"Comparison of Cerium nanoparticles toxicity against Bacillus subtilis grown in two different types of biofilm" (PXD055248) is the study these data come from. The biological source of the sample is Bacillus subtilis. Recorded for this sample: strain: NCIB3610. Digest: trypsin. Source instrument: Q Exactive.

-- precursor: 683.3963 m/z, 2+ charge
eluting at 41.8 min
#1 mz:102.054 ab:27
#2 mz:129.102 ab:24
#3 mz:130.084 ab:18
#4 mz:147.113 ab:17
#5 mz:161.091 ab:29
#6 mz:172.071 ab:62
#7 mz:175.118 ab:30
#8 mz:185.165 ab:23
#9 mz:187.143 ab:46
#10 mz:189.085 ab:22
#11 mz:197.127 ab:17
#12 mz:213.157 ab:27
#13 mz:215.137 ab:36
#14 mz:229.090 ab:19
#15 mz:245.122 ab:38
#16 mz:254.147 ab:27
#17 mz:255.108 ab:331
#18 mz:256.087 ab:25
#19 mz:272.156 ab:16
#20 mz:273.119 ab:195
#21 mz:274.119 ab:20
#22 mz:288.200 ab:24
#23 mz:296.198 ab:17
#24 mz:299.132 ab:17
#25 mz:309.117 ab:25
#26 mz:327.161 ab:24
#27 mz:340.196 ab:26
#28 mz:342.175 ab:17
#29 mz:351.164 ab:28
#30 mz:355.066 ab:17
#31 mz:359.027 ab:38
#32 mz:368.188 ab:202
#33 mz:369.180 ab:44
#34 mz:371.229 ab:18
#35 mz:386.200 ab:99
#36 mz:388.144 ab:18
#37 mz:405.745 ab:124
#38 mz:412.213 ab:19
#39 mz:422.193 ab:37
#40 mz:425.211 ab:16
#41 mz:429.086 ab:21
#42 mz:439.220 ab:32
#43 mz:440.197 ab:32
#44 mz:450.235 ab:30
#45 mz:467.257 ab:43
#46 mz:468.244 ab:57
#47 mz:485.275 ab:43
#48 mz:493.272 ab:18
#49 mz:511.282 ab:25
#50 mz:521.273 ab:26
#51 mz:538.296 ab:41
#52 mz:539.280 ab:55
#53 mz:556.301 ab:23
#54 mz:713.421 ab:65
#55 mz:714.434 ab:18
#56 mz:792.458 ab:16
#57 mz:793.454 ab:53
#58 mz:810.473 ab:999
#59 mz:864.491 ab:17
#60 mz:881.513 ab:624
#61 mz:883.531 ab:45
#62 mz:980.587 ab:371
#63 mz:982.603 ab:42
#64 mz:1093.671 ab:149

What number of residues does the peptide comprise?
13 residues.

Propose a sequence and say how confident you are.
NGTLVAPPLTNLR
Estimated confidence: confident

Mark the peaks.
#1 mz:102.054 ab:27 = ?
#2 mz:129.102 ab:24 = ?
#3 mz:130.084 ab:18 = ?
#4 mz:147.113 ab:17 = ?
#5 mz:161.091 ab:29 = ?
#6 mz:172.071 ab:62 = b2
#7 mz:175.118 ab:30 = y1
#8 mz:185.165 ab:23 = internal-LV-CO
#9 mz:187.143 ab:46 = internal-TL-CO
#10 mz:189.085 ab:22 = ?
#11 mz:197.127 ab:17 = internal-TL-H2O
#12 mz:213.157 ab:27 = internal-LV
#13 mz:215.137 ab:36 = internal-TL
#14 mz:229.090 ab:19 = ?
#15 mz:245.122 ab:38 = a3
#16 mz:254.147 ab:27 = internal-GTL-H2O
#17 mz:255.108 ab:331 = b3-H2O
#18 mz:256.087 ab:25 = b3-NH3
#19 mz:272.156 ab:16 = internal-GTL
#20 mz:273.119 ab:195 = b3
#21 mz:274.119 ab:20 = ?
#22 mz:288.200 ab:24 = y2
#23 mz:296.198 ab:17 = ?
#24 mz:299.132 ab:17 = ?
#25 mz:309.117 ab:25 = ?
#26 mz:327.161 ab:24 = ?
#27 mz:340.196 ab:26 = ?
#28 mz:342.175 ab:17 = ?
#29 mz:351.164 ab:28 = ?
#30 mz:355.066 ab:17 = ?
#31 mz:359.027 ab:38 = ?
#32 mz:368.188 ab:202 = b4-H2O
#33 mz:369.180 ab:44 = b4-NH3
#34 mz:371.229 ab:18 = internal-GTLV
#35 mz:386.200 ab:99 = b4
#36 mz:388.144 ab:18 = ?
#37 mz:405.745 ab:124 = y7²⁺
#38 mz:412.213 ab:19 = ?
#39 mz:422.193 ab:37 = ?
#40 mz:425.211 ab:16 = ?
#41 mz:429.086 ab:21 = ?
#42 mz:439.220 ab:32 = ?
#43 mz:440.197 ab:32 = ?
#44 mz:450.235 ab:30 = ?
#45 mz:467.257 ab:43 = b5-H2O
#46 mz:468.244 ab:57 = b5-NH3
#47 mz:485.275 ab:43 = b5
#48 mz:493.272 ab:18 = ?
#49 mz:511.282 ab:25 = ?
#50 mz:521.273 ab:26 = ?
#51 mz:538.296 ab:41 = b6-H2O
#52 mz:539.280 ab:55 = b6-NH3
#53 mz:556.301 ab:23 = b6
#54 mz:713.421 ab:65 = y6
#55 mz:714.434 ab:18 = ?
#56 mz:792.458 ab:16 = y7-H2O
#57 mz:793.454 ab:53 = y7-NH3
#58 mz:810.473 ab:999 = y7
#59 mz:864.491 ab:17 = y8-NH3
#60 mz:881.513 ab:624 = y8
#61 mz:883.531 ab:45 = ?
#62 mz:980.587 ab:371 = y9
#63 mz:982.603 ab:42 = ?
#64 mz:1093.671 ab:149 = y10

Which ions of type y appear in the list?
y1, y2, y6, y7, y8, y9 and y10.

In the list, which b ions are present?
b2, b3, b4, b5 and b6.